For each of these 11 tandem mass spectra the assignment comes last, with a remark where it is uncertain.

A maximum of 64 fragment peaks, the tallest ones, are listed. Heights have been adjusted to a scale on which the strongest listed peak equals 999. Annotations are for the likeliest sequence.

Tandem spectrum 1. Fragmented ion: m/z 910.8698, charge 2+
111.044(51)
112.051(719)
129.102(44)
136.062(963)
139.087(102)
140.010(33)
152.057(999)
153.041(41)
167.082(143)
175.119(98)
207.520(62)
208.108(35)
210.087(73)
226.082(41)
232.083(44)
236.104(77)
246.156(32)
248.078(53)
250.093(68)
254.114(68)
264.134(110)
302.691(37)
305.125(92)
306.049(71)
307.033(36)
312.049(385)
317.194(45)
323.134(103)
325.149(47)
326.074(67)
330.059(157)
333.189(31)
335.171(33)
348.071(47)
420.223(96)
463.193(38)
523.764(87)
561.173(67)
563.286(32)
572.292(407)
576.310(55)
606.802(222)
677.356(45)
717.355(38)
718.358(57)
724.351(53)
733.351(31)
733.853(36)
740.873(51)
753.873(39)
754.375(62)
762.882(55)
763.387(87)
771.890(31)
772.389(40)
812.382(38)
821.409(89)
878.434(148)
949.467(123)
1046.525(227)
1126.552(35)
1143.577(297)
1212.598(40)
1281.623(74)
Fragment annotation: nothing assigned
Peptide matches: no peptide assigned

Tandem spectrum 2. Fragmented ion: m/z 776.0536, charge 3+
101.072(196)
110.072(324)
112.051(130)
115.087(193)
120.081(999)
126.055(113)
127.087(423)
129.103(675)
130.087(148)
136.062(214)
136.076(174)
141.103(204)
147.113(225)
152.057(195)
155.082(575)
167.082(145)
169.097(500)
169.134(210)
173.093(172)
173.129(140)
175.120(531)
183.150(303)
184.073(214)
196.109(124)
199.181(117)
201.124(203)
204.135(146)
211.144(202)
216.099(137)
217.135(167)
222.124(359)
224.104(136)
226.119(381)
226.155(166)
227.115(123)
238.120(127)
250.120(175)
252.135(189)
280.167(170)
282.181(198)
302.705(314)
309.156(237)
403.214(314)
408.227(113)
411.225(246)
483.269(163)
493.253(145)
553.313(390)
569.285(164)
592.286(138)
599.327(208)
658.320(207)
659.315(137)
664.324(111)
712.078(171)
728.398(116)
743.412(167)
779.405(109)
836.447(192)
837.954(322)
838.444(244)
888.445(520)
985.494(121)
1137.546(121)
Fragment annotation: nothing assigned
Peptide matches: no peptide assigned

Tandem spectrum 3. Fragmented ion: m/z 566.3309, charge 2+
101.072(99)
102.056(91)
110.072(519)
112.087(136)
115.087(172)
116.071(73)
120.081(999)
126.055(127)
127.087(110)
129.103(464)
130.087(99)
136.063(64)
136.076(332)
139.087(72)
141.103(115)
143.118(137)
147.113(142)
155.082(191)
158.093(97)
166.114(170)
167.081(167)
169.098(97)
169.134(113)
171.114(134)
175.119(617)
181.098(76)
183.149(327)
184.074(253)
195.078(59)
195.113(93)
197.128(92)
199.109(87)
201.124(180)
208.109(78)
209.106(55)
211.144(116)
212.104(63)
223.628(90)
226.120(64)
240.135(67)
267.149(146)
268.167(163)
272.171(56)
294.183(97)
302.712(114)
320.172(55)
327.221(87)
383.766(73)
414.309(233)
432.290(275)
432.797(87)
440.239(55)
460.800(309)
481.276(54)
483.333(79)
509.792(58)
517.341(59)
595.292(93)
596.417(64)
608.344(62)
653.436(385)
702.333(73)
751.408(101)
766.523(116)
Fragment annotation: nothing assigned
Peptide matches: unassigned

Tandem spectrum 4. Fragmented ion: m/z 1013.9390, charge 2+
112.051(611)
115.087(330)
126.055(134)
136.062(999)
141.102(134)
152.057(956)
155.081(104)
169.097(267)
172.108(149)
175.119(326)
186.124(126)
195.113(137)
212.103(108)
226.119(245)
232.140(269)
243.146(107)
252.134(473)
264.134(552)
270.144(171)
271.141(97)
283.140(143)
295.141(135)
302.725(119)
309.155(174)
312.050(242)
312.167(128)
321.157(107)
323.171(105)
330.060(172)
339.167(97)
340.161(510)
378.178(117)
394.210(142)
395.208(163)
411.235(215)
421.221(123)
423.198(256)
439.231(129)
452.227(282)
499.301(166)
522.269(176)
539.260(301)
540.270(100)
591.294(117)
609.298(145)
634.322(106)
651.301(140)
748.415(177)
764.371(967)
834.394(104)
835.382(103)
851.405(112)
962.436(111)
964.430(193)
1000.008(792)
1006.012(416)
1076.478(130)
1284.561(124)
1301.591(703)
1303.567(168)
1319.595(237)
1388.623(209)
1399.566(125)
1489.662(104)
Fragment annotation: nothing assigned
Peptide matches: no peptide assigned

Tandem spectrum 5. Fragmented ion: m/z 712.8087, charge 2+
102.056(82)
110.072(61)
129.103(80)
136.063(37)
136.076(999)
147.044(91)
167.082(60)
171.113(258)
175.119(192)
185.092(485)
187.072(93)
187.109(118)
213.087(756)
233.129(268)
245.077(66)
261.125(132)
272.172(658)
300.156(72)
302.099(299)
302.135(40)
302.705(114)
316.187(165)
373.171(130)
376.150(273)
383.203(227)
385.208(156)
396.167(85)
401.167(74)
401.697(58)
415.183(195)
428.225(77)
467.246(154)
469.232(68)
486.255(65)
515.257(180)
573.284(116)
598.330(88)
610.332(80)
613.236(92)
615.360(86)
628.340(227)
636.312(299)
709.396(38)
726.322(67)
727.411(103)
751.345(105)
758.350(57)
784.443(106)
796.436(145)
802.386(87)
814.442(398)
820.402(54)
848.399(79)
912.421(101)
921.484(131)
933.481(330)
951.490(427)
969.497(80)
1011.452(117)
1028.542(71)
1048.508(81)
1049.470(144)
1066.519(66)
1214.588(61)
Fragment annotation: nothing assigned
Peptide matches: not identified

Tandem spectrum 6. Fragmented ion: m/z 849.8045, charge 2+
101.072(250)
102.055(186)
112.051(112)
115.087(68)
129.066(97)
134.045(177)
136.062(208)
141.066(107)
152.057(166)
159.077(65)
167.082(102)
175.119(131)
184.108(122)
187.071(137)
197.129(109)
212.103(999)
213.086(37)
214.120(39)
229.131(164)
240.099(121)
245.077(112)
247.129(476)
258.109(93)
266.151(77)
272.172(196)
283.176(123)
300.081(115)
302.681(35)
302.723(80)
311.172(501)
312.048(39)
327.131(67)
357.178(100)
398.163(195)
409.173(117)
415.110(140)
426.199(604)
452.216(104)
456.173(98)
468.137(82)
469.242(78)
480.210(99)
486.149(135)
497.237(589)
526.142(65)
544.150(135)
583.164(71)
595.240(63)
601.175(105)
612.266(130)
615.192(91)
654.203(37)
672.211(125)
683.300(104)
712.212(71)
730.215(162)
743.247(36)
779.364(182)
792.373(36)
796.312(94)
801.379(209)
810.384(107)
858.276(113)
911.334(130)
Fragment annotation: nothing assigned
Peptide matches: no reliable match

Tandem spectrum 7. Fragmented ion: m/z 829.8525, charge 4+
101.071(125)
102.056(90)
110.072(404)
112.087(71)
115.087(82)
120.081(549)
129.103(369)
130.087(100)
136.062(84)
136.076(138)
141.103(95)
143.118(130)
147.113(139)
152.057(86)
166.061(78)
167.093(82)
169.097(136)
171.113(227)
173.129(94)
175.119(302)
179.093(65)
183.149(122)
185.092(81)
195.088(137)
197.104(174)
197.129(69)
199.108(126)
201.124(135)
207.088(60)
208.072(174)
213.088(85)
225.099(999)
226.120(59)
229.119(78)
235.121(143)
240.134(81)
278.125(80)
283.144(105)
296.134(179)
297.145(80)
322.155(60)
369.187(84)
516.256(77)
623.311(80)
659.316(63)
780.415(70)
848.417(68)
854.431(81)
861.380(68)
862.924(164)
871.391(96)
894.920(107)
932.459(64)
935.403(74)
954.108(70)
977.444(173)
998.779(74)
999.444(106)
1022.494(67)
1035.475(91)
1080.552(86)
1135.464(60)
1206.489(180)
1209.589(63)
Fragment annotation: y1 at 175.119, y2 at 322.155, b2 at 225.099, b3 at 296.134, y9-H3PO4 at 935.403, y16-H3PO4++ at 894.920, b2-H2O at 207.088, b3-H2O at 278.125, a2 at 197.104, internal RDP at 369.187, internal DPFR at 516.256, imm. Q at 101.071, imm. E at 102.056, imm. H at 110.072, imm. R-NH3 at 112.087, imm. F at 120.081, imm. Y at 136.076
Peptide matches: {"SHAETPYRDEEDPFRDPIQPDSSASS[+79.9663]M[+15.9949]R": "very low, 20%", "SHAETPYRDEEDPFRDPIQPDSSAS[+79.9663]SM[+15.9949]R": "very low, 15%", "SHAETPYRDEEDPFRDPIQPDS[+79.9663]SASSM[+15.9949]R": "very low, 10%", "SHAETPYRDEEDPFRDPIQPDSS[+79.9663]ASSM[+15.9949]R": "very low, 10%"}

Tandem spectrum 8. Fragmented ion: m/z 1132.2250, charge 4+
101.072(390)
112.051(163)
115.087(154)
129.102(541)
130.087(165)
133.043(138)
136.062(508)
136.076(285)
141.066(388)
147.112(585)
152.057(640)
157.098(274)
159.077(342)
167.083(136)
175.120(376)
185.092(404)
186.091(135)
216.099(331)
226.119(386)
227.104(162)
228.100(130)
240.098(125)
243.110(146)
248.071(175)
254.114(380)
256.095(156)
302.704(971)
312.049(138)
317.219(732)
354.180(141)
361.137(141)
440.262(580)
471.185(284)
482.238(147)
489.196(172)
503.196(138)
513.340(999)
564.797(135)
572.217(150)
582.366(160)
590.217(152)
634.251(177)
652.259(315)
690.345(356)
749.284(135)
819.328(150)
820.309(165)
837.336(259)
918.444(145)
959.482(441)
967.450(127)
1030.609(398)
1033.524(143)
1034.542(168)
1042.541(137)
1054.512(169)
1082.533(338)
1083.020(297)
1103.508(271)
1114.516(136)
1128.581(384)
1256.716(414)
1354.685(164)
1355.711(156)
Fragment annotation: nothing assigned
Peptide matches: no reliable match

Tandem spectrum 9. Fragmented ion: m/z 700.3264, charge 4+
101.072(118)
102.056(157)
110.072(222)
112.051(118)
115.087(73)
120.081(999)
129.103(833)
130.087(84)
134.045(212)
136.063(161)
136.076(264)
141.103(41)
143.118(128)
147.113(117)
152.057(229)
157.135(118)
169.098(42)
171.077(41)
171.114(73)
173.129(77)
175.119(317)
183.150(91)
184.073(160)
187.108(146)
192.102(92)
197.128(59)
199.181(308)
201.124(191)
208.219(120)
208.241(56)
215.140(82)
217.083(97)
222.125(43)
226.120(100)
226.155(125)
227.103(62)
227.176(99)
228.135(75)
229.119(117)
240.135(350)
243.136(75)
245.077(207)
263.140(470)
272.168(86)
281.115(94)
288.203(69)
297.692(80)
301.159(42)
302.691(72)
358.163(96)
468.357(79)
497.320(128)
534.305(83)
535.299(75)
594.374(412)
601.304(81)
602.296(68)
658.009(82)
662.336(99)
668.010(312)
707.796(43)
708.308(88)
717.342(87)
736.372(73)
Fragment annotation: y1 at 175.119, y4 at 497.320, y5 at 594.374, y5++ at 297.692, b2 at 227.176, a2 at 199.181, imm. Q at 101.072, imm. E at 102.056, imm. H at 110.072
Peptide matches: {"LLDEIEDDQTDHEGSS[+79.9663]IVQPPPKR": "very low, 15%", "LLDEIEDDQTDHEGS[+79.9663]SIVQPPPKR": "very low, 10%", "LLDEIEDDQT[+79.9663]DHEGSSIVQPPPKR": "very low, 10%"}

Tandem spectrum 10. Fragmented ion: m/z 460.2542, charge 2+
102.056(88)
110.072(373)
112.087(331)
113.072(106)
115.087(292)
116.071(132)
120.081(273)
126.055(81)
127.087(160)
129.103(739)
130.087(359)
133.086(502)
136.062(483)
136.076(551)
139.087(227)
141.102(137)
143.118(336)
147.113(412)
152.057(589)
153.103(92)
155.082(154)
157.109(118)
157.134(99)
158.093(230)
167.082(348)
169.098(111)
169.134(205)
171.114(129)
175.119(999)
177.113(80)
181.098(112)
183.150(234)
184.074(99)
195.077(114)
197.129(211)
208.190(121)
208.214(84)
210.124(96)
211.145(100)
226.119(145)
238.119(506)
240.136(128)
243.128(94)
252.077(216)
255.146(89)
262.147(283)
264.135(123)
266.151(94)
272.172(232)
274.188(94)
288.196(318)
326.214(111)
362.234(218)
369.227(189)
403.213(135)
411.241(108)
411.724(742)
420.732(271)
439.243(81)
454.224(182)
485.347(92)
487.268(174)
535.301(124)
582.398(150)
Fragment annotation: nothing assigned
Peptide matches: no peptide assigned

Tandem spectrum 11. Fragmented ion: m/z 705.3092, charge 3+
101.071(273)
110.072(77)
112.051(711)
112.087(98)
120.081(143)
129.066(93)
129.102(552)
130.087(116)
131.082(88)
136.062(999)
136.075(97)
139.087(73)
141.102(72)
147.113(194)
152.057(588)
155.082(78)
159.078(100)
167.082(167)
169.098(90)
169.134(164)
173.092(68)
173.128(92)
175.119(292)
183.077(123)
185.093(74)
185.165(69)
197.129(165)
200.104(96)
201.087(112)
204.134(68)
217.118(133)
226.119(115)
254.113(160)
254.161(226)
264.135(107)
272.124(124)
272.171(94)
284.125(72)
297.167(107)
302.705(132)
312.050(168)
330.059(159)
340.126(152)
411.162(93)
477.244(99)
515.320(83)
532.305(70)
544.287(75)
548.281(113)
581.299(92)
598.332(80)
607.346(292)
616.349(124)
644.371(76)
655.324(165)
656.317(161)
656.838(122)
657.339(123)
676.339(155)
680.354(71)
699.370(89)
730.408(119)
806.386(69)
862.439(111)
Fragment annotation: nothing assigned
Peptide matches: no reliable match

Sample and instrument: Sample species: Neurospora crassa. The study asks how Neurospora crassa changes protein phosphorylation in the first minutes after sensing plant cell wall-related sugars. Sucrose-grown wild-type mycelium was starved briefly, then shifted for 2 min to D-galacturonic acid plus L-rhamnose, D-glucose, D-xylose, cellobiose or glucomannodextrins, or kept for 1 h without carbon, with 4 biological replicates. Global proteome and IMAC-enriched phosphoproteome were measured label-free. Protein digestion was performed with trypsin. MS instrument: Q Exactive.